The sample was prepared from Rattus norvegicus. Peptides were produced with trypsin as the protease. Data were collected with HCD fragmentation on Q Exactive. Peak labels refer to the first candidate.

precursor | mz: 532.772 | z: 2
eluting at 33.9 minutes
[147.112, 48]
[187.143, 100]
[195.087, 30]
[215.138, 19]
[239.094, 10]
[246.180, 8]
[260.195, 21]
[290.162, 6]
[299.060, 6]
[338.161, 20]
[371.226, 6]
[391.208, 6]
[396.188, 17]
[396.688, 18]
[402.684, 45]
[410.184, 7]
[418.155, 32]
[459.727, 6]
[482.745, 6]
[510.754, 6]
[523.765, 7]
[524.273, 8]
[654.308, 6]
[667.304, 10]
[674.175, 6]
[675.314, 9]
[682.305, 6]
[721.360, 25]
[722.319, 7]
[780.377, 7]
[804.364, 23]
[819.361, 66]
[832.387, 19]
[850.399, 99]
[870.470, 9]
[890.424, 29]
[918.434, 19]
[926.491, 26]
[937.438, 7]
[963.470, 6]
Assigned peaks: 147.11 [y1 +K], 246.18 [y2 +V], 850.40 [y7], 963.47 [y8 +L], 215.14 [b2 +TL], 682.31 [b6], 819.36 [b7 +H], 410.18 [b7^2+], 918.43 [b8 +V], 459.73 [b8^2+], 832.39 [y7-H2O], 187.14 [a2], 654.31 [a6], 523.77 [parent-H2O^2+]
Rank 1: TLETNTHVK with a sodium ion in place of a proton (+21.982 Da); the site is not settled, probability 90%
From protein: Tropomodulin 3 (Tmod3, F7F0R0)